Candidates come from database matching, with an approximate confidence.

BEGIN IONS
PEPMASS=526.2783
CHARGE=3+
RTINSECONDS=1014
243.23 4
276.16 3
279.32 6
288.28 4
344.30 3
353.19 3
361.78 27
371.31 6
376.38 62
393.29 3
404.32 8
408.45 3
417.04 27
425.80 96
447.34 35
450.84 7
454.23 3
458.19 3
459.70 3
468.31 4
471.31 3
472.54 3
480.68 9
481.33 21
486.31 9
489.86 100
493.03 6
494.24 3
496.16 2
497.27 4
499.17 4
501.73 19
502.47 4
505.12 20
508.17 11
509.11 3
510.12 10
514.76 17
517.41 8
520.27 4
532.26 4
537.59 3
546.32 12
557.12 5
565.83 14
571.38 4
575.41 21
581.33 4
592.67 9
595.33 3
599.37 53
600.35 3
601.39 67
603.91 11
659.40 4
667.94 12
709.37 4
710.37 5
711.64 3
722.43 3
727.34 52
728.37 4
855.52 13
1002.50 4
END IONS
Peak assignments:
| m/z | ion |
|---|---|
| 376.38 | y1 |
| 447.34 | y2 |
| 575.41 | y3 |
| 288.28 | y3(2+) |
| 722.43 | y4 |
| 361.78 | y4(2+) |
| 425.80 | y5(2+) |
| 489.86 | y6(2+) |
| 546.32 | y7(2+) |
| 603.91 | y8(2+) |
| 667.94 | y9(2+) |
| 243.23 | b2 |
| 371.31 | b3 |
| 486.31 | b4 |
| 599.37 | b5 |
| 727.34 | b6 |
| 855.52 | b7 |
| 1002.50 | b8 |
| 501.73 | b8(2+) |
| 565.83 | b9(2+) |
| 601.39 | b10(2+) |
| 353.19 | b3-H2O |
| 468.31 | b4-H2O |
| 581.33 | b5-H2O |
| 709.37 | b6-H2O |
| 710.37 | b6-NH3 |
| 600.35 | b5 isotope |
| 728.37 | b6 isotope |
Proposed sequence: LEQDLQQM(+15.99)QAK(+229.16) - 99%
Formula: C63[13C]4H114N17[15N]O23S | Error: +0.1 ppm | Explained intensity: 74% | From protein: Nucleoprotein TPR (TPR, P12270) | Protein positions: 1286-1296 | Protein's organism: Homo sapiens | Observed mass: 1575.813 Da

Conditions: Biological source: Homo sapiens. Conditions of this sample: run type: fraction series; strain: Jurkat; material: cells; health: T-cell acute lymphoblastic leukemia cell line; time: 4 hours; tmt channels: vehicle (DMSO) x3, ALV1 1 µM, ALV2 1 µM; fraction: 10. The digesting enzyme was trypsin. Acquisition details: instrument Orbitrap Fusion Lumos, fragmentation CID. Low-resolution MS/MS; allow 0.5 m/z on fragment masses.